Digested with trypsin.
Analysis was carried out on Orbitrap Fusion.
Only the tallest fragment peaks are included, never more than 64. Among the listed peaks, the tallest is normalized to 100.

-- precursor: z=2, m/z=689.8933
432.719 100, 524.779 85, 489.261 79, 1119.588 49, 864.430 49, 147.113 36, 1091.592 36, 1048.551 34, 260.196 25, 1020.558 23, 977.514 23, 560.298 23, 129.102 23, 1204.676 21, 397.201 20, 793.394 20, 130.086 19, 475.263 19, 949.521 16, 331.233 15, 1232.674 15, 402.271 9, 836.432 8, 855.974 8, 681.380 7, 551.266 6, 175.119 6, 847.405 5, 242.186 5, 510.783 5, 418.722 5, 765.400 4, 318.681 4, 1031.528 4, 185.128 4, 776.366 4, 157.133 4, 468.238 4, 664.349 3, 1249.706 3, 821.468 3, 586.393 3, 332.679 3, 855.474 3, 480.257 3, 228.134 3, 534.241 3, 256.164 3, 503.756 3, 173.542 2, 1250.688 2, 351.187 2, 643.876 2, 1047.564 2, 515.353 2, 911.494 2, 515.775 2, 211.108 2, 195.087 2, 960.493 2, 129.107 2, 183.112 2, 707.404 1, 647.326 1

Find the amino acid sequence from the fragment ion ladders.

The 2+ precursor at m/z 689.8933 corresponds to a neutral mass of 1377.772 Da.

The y series goes from the C-terminus, and its starting value is water plus a proton (19.018):
y1 147.113: +128.095 = K
y2 260.196: +113.083 = L/I
y3 331.233: +71.037 = A
y4 402.271: +71.038 = A
y5 515.353: +113.082 = L/I
y6 586.393: +71.040 = A
From the last y ion to the intact peptide (MH+): 792.39 = an unresolved gap

The b series goes from the N-terminus, and its starting value is a proton (1.007):
b2 195.087: +194.080 = a gap that fits G + H (order open)
b3 351.187: +156.100 = R
b5 551.266: +200.079 = a gap that fits A + E (order open)
b6 664.349: +113.083 = L/I
b7 793.394: +129.045 = E
b8 864.430: +71.036 = A
b9 977.514: +113.084 = L/I
b10 1048.551: +71.037 = A
b11 1119.588: +71.037 = A
b12 1232.674: +113.086 = L/I
Whole peptide (MH+, less water) minus the last b ion: 128.09 = K

That gives [194.080]R[200.079]LEALAALK; these steps do not settle the rest. Any L could be I.

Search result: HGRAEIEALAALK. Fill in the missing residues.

- HG: calculated 194.080, observed 194.080
- AE: calculated 200.080, observed 200.079
The whole peptide comes to 1377.773 Da, against 1377.772 measured.

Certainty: near certain
Peak labels:
  129.102 y1-18
  130.086 y1-17
  147.113 y1
  157.133 internal AL-28
  185.128 internal AL
  195.087 b2
  242.186 y2-18
  256.164 internal ALA
  260.196 y2
  331.233 y3
  332.679 b6(2+)
  351.187 b3
  397.201 b7(2+)
  402.271 y4
  432.719 b8(2+)
  480.257 b9-18(2+)
  489.261 b9(2+)
  515.353 y5
  515.775 b10-18(2+)
  524.779 b10(2+)
  534.241 b5-17
  551.266 b5
  560.298 b11(2+)
  586.393 y6
  647.326 b6-17
  664.349 b6
  681.380 parent-17(2+)
  765.400 a7
  776.366 b7-17
  793.394 b7
  836.432 a8
  847.405 b8-17
  864.430 b8
  949.521 a9
  960.493 b9-17
  977.514 b9
  1020.558 a10
  1031.528 b10-17
  1048.551 b10
  1091.592 a11
  1119.588 b11
  1204.676 a12
  1232.674 b12